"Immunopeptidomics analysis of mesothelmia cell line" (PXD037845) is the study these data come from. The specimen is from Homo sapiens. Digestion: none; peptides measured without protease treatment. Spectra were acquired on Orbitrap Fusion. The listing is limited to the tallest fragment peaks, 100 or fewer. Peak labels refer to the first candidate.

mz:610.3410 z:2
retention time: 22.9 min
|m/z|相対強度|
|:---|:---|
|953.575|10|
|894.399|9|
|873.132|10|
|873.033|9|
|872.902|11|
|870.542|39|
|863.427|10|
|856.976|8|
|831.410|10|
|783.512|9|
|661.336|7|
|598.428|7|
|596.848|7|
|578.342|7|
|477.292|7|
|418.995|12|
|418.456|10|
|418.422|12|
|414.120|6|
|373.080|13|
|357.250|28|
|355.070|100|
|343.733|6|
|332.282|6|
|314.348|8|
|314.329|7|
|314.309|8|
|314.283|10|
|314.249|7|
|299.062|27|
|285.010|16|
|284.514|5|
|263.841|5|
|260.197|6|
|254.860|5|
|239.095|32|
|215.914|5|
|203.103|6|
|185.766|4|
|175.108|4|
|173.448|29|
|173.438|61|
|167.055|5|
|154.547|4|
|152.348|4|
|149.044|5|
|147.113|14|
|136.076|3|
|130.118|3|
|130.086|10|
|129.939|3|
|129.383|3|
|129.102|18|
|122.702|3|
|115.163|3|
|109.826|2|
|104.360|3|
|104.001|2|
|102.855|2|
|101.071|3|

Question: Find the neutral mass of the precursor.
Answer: It comes to 1218.667 Da, via (m/z − 1.00728) × 2.

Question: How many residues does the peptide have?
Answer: It contains 11 residues.

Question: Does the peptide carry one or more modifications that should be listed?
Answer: Yes, modified as follows: oxidation on M3.

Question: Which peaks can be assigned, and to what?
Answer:
ion	m/z
y1	147.113
y2	260.197
y3	357.250
y5	598.428
y7	783.512
y8	870.542
b2	203.103
b8	863.427
y1-H2O	129.102
y1-NH3	130.086
y9-CH4SO	953.575
a2	175.108
parent-CH4SO²⁺	578.342
Imm-Q	101.071

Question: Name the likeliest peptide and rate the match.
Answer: TTM[+15.9949]SGQKLPLK - near certain

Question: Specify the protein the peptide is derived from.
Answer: Cleavage and polyadenylation specificity factor subunit 3 (CPSF3, Q9UKF6), residues 375 to 385.